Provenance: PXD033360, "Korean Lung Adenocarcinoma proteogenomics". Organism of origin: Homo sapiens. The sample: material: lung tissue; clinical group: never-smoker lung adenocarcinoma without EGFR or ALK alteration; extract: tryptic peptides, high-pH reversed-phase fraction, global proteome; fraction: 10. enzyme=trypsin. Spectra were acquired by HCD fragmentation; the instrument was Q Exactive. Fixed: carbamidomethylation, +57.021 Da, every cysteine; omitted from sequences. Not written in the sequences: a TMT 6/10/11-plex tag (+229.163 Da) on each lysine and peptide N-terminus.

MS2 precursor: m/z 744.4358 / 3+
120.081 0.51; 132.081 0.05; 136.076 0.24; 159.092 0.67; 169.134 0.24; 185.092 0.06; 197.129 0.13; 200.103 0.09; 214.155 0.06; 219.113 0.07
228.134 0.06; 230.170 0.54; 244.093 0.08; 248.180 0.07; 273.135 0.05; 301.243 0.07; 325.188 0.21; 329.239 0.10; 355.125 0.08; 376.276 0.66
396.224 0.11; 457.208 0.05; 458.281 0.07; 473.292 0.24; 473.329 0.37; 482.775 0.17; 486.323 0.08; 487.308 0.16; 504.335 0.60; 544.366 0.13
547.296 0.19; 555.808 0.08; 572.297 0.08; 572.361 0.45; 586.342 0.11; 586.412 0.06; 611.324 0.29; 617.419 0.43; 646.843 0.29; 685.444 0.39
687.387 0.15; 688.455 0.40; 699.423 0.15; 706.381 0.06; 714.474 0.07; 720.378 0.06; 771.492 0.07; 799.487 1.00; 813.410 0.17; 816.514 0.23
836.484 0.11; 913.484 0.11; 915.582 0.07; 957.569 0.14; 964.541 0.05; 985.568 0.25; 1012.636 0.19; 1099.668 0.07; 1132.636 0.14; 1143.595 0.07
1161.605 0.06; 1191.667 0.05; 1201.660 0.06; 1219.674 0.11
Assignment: VGSVLNWFSPVQALQK, probability 99%
Elemental formula: C99[13C]8H169N23[15N]2O26
Mass error: -1.1 ppm
Explained intensity: 71%
Bond coverage: 14 of 15
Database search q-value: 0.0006
Measured neutral mass: 2230.286 Da
Peptide ends: one end was not made by the enzyme
Ions assigned: y1+ at 376.276, y2+ at 504.335, y3+ at 617.419, y4+ at 688.455, y5+ at 816.514, y6+ at 915.582, y7+ at 1012.636, y8+ at 1099.668, b1+ at 329.239, b3+ at 473.292, b4+ at 572.361, b5+ at 685.444, b6+ at 799.487, b7+ at 985.568, b8+ at 1132.636, b9+ at 1219.674, y2-H2O+ at 486.323, y2-NH3+ at 487.308, b9-H2O+ at 1201.660, a1+ at 301.243, a4+ at 544.366, a6+ at 771.492, a7+ at 957.569, a9+ at 1191.667, int. PV-CO at 169.134, int. SP at 185.092, int. PV at 197.129, int. QA at 200.103, int. LN at 228.134, int. PVQ at 325.188, int. PVQA at 396.224, immonium F at 120.081, immonium W at 159.092, cleaved tag at 230.170